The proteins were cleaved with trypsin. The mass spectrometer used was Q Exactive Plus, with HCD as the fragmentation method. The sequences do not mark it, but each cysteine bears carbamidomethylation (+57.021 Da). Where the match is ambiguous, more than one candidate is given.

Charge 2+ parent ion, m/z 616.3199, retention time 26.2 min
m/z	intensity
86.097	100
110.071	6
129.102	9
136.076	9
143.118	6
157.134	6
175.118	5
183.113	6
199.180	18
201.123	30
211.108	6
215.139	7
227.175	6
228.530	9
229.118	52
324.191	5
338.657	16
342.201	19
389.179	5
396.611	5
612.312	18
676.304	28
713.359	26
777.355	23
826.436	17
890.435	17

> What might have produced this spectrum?
EVIITPEQM[Oxidation]R
Confidence: 99%

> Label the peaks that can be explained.
86.097 = L/I immonium, 175.118 = y1, 199.180 = internal-II-CO, 201.123 = a2, 211.108 = b2-H2O, 215.139 = internal-IT, 227.175 = internal-II, 229.118 = b2, 324.191 = b3-H2O, 338.657 = y5(2+), 342.201 = b3, 389.179 = y6(2+), 676.304 = y5, 713.359 = y6-CH4SO, 777.355 = y6, 826.436 = y7-CH4SO, 890.435 = y7

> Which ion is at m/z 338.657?
The m/z 338.657 peak is y5(2+), meaning the last 5 residues (PEQMR), charge 2+.

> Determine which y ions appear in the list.
y1, y5, y6 and y7.